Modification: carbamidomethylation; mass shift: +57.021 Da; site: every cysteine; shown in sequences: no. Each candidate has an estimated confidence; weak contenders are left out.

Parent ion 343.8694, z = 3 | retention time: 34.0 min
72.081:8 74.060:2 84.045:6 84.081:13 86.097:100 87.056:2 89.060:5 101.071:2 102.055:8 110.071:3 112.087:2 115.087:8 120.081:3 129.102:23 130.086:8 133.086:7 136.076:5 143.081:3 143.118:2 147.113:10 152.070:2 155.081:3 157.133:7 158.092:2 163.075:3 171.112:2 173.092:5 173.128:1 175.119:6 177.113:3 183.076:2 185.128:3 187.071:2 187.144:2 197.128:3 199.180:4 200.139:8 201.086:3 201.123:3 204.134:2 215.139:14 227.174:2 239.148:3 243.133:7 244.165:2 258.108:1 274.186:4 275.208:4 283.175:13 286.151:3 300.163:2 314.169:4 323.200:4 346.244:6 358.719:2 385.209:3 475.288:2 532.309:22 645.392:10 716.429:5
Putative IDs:
#1 LEAALGEAKK (0.99)
Error: -0.2 ppm
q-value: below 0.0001
Protein match: Prelamin-A/C (Lmna, P48678)
Position in protein: 172-181
Residues whose order the peaks leave open: L1-E2
Identified fragments:
m/z 86.10: imm. L/I
m/z 129.10: y1-18
m/z 532.31: y5
m/z 215.14: a2
m/z 84.08: imm. K-17
m/z 645.39: y6
m/z 147.11: y1
m/z 200.14: AK internal
m/z 115.09: AA-28 internal
m/z 102.06: imm. E
m/z 130.09: y1-17
m/z 157.13: AL-28 internal
m/z 243.13: b2
m/z 84.05: imm. E-18
m/z 346.24: y3
m/z 173.09: EA-28 internal
m/z 716.43: y7
m/z 323.20: y6(2+)
m/z 314.17: b3
m/z 275.21: y2
m/z 201.09: EA internal
m/z 143.08: AA internal
m/z 385.21: b4
m/z 185.13: AL internal
m/z 358.72: y7(2+)
m/z 475.29: y4
m/z 183.08: EA-18 internal
m/z 143.12: LG-28 internal
m/z 187.07: GE internal
m/z 171.11: LG internal
m/z 74.06: y1(2+)
m/z 258.11: GEA internal

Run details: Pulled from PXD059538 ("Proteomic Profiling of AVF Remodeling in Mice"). Organism(s): Mus musculus. Conditions of this sample: material: inferior vena cava tissue; time: postoperative day 7. Protease used: trypsin. Recorded on Q Exactive HF.